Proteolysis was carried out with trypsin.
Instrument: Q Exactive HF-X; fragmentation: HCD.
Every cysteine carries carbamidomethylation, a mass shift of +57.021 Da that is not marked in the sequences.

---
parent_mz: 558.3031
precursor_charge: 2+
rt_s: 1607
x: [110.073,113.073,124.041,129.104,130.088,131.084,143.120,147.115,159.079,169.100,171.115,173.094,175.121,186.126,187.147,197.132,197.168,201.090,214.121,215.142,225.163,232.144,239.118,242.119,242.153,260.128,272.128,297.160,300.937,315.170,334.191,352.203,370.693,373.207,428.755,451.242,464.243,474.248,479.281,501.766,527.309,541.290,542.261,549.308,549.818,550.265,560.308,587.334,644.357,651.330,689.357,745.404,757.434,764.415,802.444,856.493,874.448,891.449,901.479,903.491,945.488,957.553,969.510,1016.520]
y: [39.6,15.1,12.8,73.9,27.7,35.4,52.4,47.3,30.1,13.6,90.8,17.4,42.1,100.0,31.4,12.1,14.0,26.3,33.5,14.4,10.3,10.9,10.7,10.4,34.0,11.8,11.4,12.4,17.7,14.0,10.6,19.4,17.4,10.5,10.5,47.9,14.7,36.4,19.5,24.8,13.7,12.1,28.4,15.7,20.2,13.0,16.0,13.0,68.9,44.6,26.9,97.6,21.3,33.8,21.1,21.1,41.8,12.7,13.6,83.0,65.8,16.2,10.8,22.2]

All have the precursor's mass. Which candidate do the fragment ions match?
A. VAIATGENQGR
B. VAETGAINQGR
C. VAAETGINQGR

C; VAAETGINQGR.

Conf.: almost certain, 99%
Fragment assignments:
175.121: y_1
232.144: y_2
474.248: y_4
587.334: y_5
644.357: y_6
745.404: y_7
373.207: y_7^2
874.448: y_8
945.488: y_9
1016.520: y_10
171.115: b_2
242.153: b_3
464.243: y_9-H2O^2
143.120: a_2
272.128: internal AAE